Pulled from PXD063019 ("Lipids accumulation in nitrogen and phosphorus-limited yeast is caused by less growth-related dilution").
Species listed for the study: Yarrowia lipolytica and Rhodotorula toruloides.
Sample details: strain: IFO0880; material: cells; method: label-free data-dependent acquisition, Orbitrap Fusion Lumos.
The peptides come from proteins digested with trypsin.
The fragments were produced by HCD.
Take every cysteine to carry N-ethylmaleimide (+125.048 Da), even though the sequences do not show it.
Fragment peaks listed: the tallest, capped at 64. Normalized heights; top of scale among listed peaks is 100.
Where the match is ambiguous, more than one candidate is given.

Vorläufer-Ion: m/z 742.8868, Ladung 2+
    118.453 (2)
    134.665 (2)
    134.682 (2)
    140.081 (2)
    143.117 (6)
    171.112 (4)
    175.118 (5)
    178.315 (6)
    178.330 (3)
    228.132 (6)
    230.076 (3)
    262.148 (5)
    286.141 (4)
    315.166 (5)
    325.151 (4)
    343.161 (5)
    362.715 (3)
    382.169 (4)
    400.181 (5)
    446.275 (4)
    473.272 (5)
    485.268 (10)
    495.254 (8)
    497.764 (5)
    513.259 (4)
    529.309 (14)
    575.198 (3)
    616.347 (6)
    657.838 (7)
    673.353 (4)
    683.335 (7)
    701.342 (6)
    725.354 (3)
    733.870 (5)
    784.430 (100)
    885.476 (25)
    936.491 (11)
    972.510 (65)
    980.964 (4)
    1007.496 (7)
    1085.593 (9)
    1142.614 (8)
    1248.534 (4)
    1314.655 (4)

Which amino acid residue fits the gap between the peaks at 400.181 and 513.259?
Peak-to-peak difference 113.078; matches leucine or isoleucine (L/I), residue mass 113.084.

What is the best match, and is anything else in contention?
{"GLGN[+0.9840]GLSTPASPAVSR": "firm, 99%"}

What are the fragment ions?
143.12: a2 | 171.11: b2 | 175.12: y1 | 228.13: b3 | 230.08: int(GN[+0.9840]G) | 262.15: y2 | 286.14: int(LGN[+0.9840]) | 315.17: a4 | 325.15: b4-H2O | 343.16: b4 | 382.17: b5-H2O | 400.18: b5 | 485.27: a6 | 495.25: b6-H2O | 513.26: b6 | 529.31: y5 | 657.84: y14(2+) | 673.35: a8 | 683.34: b8-H2O | 701.34: b8 | 784.43: y8 | 885.48: y9 | 972.51: y10 | 1085.59: y11 | 1142.61: y12 | 1314.66: y14